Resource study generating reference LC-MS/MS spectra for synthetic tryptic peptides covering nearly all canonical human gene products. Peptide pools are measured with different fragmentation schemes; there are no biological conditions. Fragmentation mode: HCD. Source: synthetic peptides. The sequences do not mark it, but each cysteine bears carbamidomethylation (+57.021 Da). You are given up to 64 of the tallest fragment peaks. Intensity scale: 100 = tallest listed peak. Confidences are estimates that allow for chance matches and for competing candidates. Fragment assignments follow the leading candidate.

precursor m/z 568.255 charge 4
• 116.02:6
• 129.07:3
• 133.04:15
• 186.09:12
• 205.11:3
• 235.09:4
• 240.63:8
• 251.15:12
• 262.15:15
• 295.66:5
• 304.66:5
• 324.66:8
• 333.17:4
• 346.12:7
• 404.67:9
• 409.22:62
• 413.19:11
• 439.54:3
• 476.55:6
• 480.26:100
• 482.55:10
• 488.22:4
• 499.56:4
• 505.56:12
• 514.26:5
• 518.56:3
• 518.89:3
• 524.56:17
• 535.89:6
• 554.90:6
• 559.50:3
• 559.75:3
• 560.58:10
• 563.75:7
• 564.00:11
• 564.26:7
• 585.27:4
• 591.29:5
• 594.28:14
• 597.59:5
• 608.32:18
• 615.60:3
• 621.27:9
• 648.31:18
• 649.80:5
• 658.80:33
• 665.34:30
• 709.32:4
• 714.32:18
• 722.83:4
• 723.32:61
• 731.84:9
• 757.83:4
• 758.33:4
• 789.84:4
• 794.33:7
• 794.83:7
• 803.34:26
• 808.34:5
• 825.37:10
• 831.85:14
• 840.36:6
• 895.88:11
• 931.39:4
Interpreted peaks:
| m/z | ion |
|---|---|
| 262.15 | y2 |
| 480.26 | y4 |
| 240.63 | y4++ |
| 608.32 | y5 |
| 304.66 | y5++ |
| 665.34 | y6 |
| 333.17 | y6++ |
| 825.37 | y7 |
| 413.19 | y7++ |
| 251.15 | b2 |
| 409.22 | b4 |
| 205.11 | b4++ |
| 514.26 | b9++ |
| 594.28 | b10++ |
| 658.80 | b11++ |
| 439.54 | b11+++ |
| 723.32 | b12++ |
| 482.55 | b12+++ |
| 803.34 | b13++ |
| 535.89 | b13+++ |
| 831.85 | b14++ |
| 554.90 | b14+++ |
| 895.88 | b15++ |
| 597.59 | b15+++ |
| 931.39 | b16++ |
| 621.27 | b16+++ |
| 591.29 | y5-NH3 |
| 295.66 | y5-H2O++ |
| 648.31 | y6-NH3 |
| 324.66 | y6-NH3++ |
| 808.34 | y7-NH3 |
| 404.67 | y7-NH3++ |
| 585.27 | b10-H2O++ |
| 649.80 | b11-H2O++ |
| 714.32 | b12-H2O++ |
| 794.33 | b13-H2O++ |
| 563.75 | p-H2O++++ |
| 564.00 | p-NH3++++ |
| 186.09 | int GQ |
| 346.12 | int CGQ |
| 133.04 | immonium C(cam) |
| 564.26 | p-NH3++++ isotope |
| 794.83 | b13-H2O++ isotope |
Leading candidate: IHTGEKPYTCEECGQAFSR
Estimated confidence: confident
Alternative assignments: none
Mods: only the fixed ones | Formula: C95H144N28O33S2 | Calculated monoisotopic mass: 2268.9892 Da | Share of listed intensity explained: 84% | Backbone bonds with an ion: 11 of 18